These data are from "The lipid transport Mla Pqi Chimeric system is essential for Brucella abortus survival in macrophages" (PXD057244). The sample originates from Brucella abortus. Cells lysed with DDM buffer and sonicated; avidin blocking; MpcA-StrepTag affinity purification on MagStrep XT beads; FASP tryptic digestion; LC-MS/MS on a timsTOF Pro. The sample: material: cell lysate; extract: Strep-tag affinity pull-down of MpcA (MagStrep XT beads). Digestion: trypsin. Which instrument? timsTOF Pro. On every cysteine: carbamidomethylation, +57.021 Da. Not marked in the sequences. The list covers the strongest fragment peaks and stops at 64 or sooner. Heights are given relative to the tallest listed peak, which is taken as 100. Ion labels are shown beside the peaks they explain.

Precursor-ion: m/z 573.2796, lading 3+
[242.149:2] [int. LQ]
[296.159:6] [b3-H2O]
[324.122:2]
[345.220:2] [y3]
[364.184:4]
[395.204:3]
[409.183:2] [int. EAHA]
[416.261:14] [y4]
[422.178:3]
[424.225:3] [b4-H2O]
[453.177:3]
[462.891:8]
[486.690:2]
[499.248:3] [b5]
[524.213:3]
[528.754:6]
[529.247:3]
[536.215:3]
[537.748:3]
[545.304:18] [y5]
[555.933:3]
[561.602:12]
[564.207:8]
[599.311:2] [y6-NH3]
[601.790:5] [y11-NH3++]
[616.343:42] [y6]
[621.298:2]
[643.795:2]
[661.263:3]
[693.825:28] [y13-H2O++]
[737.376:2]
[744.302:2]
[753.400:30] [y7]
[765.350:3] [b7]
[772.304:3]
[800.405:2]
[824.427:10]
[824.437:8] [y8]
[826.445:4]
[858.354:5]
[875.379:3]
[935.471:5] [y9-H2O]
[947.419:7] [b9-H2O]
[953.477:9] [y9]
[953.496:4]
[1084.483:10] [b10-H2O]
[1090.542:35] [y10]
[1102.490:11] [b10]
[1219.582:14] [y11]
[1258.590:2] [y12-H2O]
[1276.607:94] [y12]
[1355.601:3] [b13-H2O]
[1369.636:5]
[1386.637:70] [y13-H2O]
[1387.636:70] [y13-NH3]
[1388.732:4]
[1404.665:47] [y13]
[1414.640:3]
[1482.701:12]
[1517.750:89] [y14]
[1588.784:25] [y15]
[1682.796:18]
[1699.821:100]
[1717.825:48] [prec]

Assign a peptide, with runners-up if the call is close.
EALQGEHEAHAEAVAR (0.99)

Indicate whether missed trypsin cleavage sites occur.
It has none.

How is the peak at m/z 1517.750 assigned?
What appears at m/z 1517.750 is y14, namely the last 14 residues (LQGEHEAHAEAVAR), charge 1+.

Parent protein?
3,4-dihydroxy-2-butanone 4-phosphate synthase (ribB, Q2YMF7), residues 308 to 323.

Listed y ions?
y3, y4, y5, y6, y7, y8, y9, y10, y11, y12, y13, y14 and y15.